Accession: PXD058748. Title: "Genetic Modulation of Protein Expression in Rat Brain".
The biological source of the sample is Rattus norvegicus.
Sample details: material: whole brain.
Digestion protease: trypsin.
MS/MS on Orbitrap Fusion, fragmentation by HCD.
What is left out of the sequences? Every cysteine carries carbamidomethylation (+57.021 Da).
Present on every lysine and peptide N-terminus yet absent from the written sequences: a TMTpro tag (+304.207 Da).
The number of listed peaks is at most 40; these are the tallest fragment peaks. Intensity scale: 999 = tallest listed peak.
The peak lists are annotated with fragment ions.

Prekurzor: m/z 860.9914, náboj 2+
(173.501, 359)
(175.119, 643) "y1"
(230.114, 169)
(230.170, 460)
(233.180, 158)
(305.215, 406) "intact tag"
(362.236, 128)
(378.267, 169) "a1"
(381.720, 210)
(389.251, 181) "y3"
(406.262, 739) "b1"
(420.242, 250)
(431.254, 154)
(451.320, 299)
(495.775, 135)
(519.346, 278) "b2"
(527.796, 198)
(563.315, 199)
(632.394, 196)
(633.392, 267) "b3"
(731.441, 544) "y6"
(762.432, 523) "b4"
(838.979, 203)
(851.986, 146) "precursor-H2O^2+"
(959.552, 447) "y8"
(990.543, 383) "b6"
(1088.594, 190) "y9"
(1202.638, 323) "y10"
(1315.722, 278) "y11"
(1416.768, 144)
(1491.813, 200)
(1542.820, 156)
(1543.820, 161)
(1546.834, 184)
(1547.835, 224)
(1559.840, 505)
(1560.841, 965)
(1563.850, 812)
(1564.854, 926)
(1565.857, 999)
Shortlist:
1) TINEVETQILTR 99%
Modifications: only the fixed ones; Calculated monoisotopic mass: 1719.9692 Da; Explained intensity: 40%; Cleavages seen: 7 of 11; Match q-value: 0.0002; Taxon: Rattus norvegicus